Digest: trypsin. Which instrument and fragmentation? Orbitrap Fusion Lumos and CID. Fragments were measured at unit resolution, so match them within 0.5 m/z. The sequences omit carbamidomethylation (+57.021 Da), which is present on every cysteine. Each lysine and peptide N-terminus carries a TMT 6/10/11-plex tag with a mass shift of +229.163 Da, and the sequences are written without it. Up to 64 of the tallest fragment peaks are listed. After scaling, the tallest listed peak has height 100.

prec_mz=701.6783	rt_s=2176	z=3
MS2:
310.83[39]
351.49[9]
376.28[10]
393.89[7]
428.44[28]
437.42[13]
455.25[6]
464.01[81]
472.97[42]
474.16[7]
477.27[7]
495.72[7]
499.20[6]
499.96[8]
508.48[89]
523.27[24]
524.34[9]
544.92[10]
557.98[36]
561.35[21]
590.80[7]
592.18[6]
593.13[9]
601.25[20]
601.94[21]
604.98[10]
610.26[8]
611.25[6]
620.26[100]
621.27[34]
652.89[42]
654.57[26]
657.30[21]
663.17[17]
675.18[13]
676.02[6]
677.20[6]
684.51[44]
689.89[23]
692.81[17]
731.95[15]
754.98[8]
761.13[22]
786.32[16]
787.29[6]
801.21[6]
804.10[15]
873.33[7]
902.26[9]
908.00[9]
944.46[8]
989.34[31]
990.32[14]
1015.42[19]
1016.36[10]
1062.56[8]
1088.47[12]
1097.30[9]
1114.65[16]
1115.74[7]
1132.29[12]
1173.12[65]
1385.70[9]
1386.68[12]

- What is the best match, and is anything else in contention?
    LSMPQSAAVSTT[Phospho]PPHNR (90%)
  LSMPQSAAVST[Phospho]TPPHNR (5%)
These differ only in where the modification sits.

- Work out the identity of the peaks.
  {"y5": 620.26, "b8^2": 508.48, "b7^2": 472.97, "y5^2": 310.83, "b9^2": 557.98, "y5 iso1": 621.27, "y8": 989.34, "y4": 523.27, "b3": 561.35, "b10^2": 601.25, "b8": 1015.42, "b9": 1114.65, "b5": 786.32, "y8 iso1": 990.32, "b6^2": 437.42, "y9": 1088.47, "b8 iso1": 1016.36, "y9^2": 544.92, "y7": 902.26, "y4 iso1": 524.34, "b12-H3PO4": 1385.70, "b15^2": 908.00, "y12-H3PO4^2": 610.26, "b7": 944.46, "b6": 873.33, "b5^2": 393.89, "b9 iso1": 1115.74, "y6": 801.21, "b10-H2O^2": 592.18, "b8-H2O^2": 499.20, "b5 iso1": 787.29}

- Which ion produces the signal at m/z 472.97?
  For m/z 472.97, the assignment is b7^2: the first 7 residues (LSMPQSA), charge 2+.

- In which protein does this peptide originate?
  Ral GTPase-activating protein subunit beta (RALGAPB, Q86X10), residues 368 to 384.

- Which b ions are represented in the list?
  b3, b5, b6, b7, b8, b9, b10 and b15.